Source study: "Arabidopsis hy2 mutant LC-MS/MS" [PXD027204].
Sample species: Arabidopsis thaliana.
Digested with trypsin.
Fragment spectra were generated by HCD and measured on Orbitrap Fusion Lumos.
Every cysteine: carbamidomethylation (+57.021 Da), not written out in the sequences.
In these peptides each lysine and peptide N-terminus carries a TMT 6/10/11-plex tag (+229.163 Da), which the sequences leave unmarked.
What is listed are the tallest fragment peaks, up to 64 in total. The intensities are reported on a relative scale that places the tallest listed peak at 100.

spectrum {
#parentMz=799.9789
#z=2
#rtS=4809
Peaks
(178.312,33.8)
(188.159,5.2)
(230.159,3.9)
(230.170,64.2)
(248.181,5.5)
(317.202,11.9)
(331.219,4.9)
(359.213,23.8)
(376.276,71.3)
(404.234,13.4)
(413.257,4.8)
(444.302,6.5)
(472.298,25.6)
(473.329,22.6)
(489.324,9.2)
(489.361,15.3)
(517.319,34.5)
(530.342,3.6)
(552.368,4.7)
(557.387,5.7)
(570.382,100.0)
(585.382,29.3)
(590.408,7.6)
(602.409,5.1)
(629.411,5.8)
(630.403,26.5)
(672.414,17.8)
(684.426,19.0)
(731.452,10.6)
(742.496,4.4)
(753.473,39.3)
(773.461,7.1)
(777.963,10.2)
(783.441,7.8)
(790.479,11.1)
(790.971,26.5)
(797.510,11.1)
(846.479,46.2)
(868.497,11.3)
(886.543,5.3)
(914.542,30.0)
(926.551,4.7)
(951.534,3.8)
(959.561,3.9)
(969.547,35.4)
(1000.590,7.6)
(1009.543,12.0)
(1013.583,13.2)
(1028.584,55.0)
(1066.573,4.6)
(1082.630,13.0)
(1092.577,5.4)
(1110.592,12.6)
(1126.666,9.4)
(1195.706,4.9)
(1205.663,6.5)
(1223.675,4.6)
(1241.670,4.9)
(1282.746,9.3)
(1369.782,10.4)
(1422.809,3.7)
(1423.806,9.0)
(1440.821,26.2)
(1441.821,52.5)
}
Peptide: SSLITDYTLK 0.99
Modified residues: only the fixed ones
Monoisotopic mass: 1597.9333 Da
Precursor error: +6.2 ppm
Intensity explained: 45%
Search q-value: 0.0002
Marked peaks:
  230.170 tag ion
  317.202 b1+
  376.276 y1+
  404.234 b2+
  489.324 a3+
  489.361 y2+
  517.319 b3+
  590.408 y3+
  602.409 a4+
  630.403 b4+
  731.452 b5+
  753.473 y4+
  790.971 parent-H2O++
  846.479 b6+
  868.497 y5+
  951.534 y6-H2O+
  969.547 y6+
  1009.543 b7+
  1082.630 y7+
  1092.577 b8-H2O+
  1110.592 b8+
  1195.706 y8+
  1205.663 b9-H2O+
  1223.675 b9+
  1282.746 y9+
Further peaks fit a co-eluting peptide: ELLSELNPPK, 2+, precursor 799.48. Ions: b2+ 472.298, y2+ 473.329, y3+ 570.382, b3+ 585.382, b4+ 672.414, y4+ 684.426, y5+ 797.510, b6+ 914.542, y6+ 926.551, y7+ 1013.583, b7+ 1028.584, y8+ 1126.666